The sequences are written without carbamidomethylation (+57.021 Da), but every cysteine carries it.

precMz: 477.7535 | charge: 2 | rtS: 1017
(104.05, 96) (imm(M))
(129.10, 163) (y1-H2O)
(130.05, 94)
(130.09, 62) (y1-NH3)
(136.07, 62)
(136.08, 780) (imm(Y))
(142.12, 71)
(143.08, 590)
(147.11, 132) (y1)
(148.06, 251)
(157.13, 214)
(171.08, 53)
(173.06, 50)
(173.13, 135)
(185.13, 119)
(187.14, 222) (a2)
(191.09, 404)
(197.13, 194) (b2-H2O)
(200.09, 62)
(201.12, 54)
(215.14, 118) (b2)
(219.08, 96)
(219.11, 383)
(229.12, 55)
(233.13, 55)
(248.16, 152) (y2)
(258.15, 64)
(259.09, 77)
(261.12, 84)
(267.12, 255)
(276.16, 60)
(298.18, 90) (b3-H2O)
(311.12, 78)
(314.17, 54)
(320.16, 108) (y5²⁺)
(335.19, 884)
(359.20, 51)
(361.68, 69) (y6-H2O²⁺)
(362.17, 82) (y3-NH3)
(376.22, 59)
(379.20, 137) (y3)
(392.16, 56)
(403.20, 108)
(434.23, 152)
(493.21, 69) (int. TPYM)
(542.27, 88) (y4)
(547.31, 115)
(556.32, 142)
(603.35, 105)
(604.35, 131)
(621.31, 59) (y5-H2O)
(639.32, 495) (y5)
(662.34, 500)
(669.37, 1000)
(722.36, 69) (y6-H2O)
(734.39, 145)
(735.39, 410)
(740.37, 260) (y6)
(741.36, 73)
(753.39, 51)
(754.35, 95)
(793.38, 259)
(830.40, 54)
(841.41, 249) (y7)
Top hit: ITTPYMTK
Probability: 99%
Mods: none; Calculated monoisotopic mass: 953.4892 Da; Precursor error: +3.4 ppm; Share of listed intensity explained: 32%; Backbone bonds with an ion: 7 of 7; Observed mass: 953.492 Da

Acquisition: Derived from Homo sapiens. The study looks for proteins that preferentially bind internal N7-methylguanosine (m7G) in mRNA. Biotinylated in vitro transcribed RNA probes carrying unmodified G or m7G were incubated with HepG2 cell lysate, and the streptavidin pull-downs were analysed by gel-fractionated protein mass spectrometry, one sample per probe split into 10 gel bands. Conditions of this sample: strain: HepG2; material: cell lysate; extract: biotinylated RNA probe streptavidin pull-down; fraction: gel band 09. The sample was digested using trypsin. Instrument used: Orbitrap Fusion Lumos.